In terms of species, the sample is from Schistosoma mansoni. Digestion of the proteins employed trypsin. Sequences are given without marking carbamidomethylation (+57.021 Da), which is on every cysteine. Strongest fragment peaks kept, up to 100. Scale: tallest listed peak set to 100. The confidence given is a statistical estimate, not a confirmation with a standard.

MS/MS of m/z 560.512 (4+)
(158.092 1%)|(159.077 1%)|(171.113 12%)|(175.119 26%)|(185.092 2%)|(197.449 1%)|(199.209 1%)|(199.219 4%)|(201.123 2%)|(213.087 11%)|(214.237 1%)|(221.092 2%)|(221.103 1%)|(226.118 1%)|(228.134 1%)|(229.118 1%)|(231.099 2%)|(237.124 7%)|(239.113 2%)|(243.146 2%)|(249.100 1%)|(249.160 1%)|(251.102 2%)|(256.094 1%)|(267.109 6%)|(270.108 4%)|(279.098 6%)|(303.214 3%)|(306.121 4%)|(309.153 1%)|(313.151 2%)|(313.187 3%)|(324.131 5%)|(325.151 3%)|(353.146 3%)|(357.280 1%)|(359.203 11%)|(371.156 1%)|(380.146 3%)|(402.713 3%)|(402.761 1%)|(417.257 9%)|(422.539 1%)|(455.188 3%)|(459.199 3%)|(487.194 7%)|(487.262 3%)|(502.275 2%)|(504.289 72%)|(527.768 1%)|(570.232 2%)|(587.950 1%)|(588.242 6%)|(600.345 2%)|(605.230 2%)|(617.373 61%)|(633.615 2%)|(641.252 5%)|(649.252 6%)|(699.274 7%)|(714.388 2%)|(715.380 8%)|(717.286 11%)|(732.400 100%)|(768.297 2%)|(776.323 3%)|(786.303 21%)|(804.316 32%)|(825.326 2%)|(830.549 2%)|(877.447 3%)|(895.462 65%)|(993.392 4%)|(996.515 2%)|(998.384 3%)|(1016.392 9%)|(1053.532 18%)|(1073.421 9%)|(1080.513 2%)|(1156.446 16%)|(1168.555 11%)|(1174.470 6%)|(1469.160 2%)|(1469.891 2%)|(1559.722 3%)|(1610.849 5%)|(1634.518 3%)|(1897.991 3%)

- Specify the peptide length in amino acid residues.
  A total of 20 residues.

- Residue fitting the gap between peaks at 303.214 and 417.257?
  The distance between the peaks is 114.043, which fits the residue mass of asparagine (N), 114.043.

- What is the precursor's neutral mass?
  From (m/z − 1.00728) × 4 we get 2238.019 Da.

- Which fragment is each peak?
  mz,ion
158.092,y1-NH3
159.077,int(GT)
171.113,b2
175.119,y1
185.092,int(SP)
201.123,int(IS)
213.087,int(PD)
221.092,int(YG)
221.103,int(HT-H2O)
229.118,int(DI)
231.099,int(TE)
239.113,int(HT)
243.146,int(NK)
249.100,int(EH-H2O)
251.102,int(YD-CO)
267.109,int(EH)
270.108,int(PDG)
279.098,int(YD)
303.214,y2
306.121,int(GEH-H2O)
324.131,int(GEH)
371.156,int(PDGT)
380.146,int(TYD)
417.257,y3
422.539,y11³⁺
455.188,int(HTES)
487.194,int(YGEH)
487.262,y4-NH3
504.289,y4
600.345,y5-NH3
617.373,y5
714.388,y6-H2O
732.400,y6
877.447,y7-H2O
895.462,y7
996.515,y8
1053.532,y9
1168.555,y10

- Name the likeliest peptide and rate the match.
    GLYGEHTESPDGTYDISNKR (firm, 99%)

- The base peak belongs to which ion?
  The identity of the m/z 732.400 peak is y6: the last 6 residues (DISNKR), charge 1+.

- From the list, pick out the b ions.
  b2.